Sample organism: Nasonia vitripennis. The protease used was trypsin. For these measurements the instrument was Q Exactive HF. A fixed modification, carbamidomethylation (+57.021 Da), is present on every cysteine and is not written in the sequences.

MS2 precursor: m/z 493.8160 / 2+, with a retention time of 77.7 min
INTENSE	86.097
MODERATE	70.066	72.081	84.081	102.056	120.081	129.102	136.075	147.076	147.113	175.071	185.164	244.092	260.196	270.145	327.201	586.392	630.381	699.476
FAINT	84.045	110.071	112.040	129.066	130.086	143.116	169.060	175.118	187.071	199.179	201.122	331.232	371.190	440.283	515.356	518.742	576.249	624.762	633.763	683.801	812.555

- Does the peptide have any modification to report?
  No, there is none to report.

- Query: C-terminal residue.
  K = lysine.

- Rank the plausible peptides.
  SSLLNVILK, confident

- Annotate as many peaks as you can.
  72.081	Imm-V
84.081	Imm-K-NH3
86.097	Imm-L/I
129.102	y1-H2O
130.086	y1-NH3
147.076	a2
147.113	y1
175.071	b2
201.122	internal SL
260.196	y2
270.145	b3-H2O
327.201	internal LNV
440.283	internal LLNV
586.392	y5
699.476	y6
812.555	y7

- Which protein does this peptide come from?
  Multidrug resistance-associated protein lethal(2)03659 (A0A7M7TD39), residues 548 to 556 (not unique: other genes encoding it, 1).

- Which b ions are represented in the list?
  b2.

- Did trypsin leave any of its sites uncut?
  There are none.